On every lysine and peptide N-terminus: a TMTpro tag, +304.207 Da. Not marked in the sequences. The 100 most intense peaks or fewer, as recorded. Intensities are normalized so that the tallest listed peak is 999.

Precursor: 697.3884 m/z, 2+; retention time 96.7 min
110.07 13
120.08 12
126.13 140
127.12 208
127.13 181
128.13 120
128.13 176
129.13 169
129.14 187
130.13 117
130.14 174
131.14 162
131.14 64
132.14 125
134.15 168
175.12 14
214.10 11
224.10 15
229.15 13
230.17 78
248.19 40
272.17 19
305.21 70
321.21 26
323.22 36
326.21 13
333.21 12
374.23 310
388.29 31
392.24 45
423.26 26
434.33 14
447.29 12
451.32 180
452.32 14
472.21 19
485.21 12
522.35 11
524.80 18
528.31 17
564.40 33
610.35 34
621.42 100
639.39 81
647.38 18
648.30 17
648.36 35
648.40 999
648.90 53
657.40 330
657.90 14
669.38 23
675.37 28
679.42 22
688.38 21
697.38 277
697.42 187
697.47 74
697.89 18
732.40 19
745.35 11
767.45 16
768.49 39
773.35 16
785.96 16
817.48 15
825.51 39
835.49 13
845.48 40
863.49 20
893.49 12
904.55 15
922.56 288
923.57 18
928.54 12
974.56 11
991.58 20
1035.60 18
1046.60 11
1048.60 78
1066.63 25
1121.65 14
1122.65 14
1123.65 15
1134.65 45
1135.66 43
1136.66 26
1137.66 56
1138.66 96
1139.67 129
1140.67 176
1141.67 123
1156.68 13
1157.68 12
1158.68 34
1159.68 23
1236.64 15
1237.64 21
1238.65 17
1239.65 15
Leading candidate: S[Phospho]PGFGIK (0.99)
Theoretical neutral mass: 1392.7663 Da | Intensity explained: 61% | Backbone bonds with an ion: 6 of 6 | Measured neutral mass: 1392.762 Da
Ion assignments: 120.08 (Imm-F); 126.13 (reporter ion); 127.12 (reporter ion); 127.13 (reporter ion); 128.13 (reporter ion); 128.13 (reporter ion); 129.13 (reporter ion); 129.14 (reporter ion); 130.13 (reporter ion); 130.14 (reporter ion); 131.14 (reporter ion); 131.14 (reporter ion); 132.14 (reporter ion); 134.15 (reporter ion); 305.21 (tag ion); 451.32 (y1); 452.32 (y1+i); 472.21 (b1); 528.31 (b3-H3PO4); 564.40 (y2); 621.42 (y3); 648.40 (parent-H3PO4^2); 648.90 (parent-H3PO4^2+i); 675.37 (b4-H3PO4); 688.38 (parent-H2O^2); 697.38 (parent^2); 697.89 (parent^2+i); 732.40 (b5-H3PO4); 745.35 (a4); 768.49 (y4); 773.35 (b4); 825.51 (y5); 845.48 (b6-H3PO4); 922.56 (y6); 923.57 (y6+i)

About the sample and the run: Phosphoproteomics runs (pSer/pThr/pTyr) of TMT-labelled multiplexed samples, acquired in several TMT batches, each fractionated before LC-MS. Sample conditions: fraction: 7. Proteins were digested with trypsin. Fragmentation was done with HCD.